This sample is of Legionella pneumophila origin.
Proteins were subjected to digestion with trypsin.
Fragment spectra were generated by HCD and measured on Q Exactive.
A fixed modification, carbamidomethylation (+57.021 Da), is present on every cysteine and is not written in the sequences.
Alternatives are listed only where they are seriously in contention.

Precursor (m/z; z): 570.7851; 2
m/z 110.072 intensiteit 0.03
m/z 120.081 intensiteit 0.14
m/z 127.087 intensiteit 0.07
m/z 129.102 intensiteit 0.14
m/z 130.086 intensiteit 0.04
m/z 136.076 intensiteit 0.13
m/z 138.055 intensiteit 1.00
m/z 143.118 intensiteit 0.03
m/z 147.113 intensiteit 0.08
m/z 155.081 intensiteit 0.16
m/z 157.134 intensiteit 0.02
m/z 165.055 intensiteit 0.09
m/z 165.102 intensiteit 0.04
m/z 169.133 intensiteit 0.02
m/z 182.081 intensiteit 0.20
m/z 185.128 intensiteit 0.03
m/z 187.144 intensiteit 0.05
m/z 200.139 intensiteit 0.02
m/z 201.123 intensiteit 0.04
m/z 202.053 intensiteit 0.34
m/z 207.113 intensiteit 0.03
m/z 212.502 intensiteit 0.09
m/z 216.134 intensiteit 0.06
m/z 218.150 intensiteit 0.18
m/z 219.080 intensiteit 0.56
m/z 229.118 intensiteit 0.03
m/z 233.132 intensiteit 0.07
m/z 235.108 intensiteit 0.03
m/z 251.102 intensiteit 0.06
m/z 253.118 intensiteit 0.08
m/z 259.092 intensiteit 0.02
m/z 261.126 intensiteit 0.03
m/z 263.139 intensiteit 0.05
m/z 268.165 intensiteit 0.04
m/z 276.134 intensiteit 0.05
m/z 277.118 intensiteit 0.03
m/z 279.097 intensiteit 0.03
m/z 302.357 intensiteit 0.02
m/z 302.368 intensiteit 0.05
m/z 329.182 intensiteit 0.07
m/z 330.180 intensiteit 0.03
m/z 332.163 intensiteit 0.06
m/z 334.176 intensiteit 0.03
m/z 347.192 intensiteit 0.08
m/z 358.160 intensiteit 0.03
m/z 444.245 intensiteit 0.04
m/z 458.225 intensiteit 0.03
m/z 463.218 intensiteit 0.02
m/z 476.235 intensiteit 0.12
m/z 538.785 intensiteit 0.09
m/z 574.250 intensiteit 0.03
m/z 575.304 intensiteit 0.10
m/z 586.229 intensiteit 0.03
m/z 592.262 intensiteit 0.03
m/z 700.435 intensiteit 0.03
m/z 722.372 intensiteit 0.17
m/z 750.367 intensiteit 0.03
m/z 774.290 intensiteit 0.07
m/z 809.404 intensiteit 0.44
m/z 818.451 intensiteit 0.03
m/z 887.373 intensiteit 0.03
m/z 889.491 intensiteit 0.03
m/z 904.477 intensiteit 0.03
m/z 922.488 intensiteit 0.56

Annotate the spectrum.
{"147.113": "y1 +K", "218.150": "y2 +A", "347.192": "y3 +E", "476.235": "y4 +Q(deam)", "575.304": "y5 +V", "722.372": "y6 +F", "809.404": "y7 +S", "922.488": "y8 +L", "219.080": "b2 +AM(ox)", "332.163": "b3 +L", "129.102": "y1-H2O", "130.086": "y1-NH3", "200.139": "y2-H2O", "201.123": "y2-NH3", "329.182": "y3-H2O", "458.225": "y4-H2O", "904.477": "y8-H2O", "155.081": "b2-CH4SO", "268.165": "b3-CH4SO", "538.785": "prec-CH4SO++", "207.113": "internal-SF-CO", "229.118": "internal-VQ(deam)", "233.132": "internal-M(ox)L-CO", "235.108": "internal-SF", "259.092": "internal-Q(deam)E", "261.126": "internal-M(ox)L", "334.176": "internal-SFV", "358.160": "internal-VQ(deam)E", "463.218": "internal-SFVQ(deam)", "120.081": "imm. F"}

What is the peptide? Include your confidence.
1. AM(ox)LSFVQ(deam)EAK, almost certain

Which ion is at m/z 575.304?
The ion observed at m/z 575.304 is y5. It represents the last 5 residues (VQEAK), charge 1+.

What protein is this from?
Phasin family protein (JBJ86_08120, A0AAN5PJ90), residues 101 to 110 (other genes whose proteins hold it: 2).

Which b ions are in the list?
b2 and b3.